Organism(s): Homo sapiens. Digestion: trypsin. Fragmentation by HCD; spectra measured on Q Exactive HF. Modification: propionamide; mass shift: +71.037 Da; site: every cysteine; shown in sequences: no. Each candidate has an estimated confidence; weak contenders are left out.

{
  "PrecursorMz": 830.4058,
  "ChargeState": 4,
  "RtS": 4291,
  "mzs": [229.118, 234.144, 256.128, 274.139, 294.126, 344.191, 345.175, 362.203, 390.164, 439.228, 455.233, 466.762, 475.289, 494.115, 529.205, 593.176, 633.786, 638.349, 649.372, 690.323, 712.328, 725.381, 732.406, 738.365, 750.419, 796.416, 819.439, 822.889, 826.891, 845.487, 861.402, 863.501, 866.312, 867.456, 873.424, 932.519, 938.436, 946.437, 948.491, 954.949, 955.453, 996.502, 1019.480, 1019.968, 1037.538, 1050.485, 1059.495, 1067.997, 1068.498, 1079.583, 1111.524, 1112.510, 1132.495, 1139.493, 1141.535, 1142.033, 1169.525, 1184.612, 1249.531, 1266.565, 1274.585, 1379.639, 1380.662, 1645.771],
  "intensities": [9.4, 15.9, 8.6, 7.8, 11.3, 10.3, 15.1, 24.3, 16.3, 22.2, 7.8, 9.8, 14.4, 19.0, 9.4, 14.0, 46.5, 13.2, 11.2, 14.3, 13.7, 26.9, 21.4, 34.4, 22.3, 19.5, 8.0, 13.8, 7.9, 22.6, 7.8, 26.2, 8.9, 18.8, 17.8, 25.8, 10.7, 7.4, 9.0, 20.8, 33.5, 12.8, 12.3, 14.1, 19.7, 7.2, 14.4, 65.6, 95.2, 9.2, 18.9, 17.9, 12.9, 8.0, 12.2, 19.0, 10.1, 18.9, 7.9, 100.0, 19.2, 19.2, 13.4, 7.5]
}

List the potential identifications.
- ITHSPLTICFPEYTGANKYDEAASYIQSK	99%

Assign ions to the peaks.
m/z 234.144: y2
m/z 362.203: y3
m/z 475.289: y4
m/z 638.349: y5
m/z 725.381: y6
m/z 796.416: y7
m/z 867.456: y8
m/z 996.502: y9
m/z 1111.524: y10
m/z 1274.585: y11
m/z 822.889: y15²⁺
m/z 873.424: y16²⁺
m/z 954.949: y17²⁺
m/z 1019.480: y18²⁺
m/z 1067.997: y19²⁺
m/z 712.328: y19³⁺
m/z 1141.535: y20²⁺
m/z 439.228: b4
m/z 649.372: b6
m/z 750.419: b7
m/z 863.501: b8
m/z 1037.538: b9
m/z 1184.612: b10
m/z 344.191: y3-H2O
m/z 345.175: y3-NH3
m/z 946.437: y17-NH3²⁺
m/z 1059.495: y19-NH3²⁺
m/z 732.406: b7-H2O
m/z 845.487: b8-H2O
m/z 390.164: int(PEY)
m/z 955.453: y17²⁺+i
m/z 1068.498: y19²⁺+i
m/z 1142.033: y20²⁺+i

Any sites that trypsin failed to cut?
Yes, 1; the enzyme did not cut after K18.

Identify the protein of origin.
Guanine nucleotide-binding protein G(i) subunit alpha-2 (GNAI2, P04899), residues 279 to 307.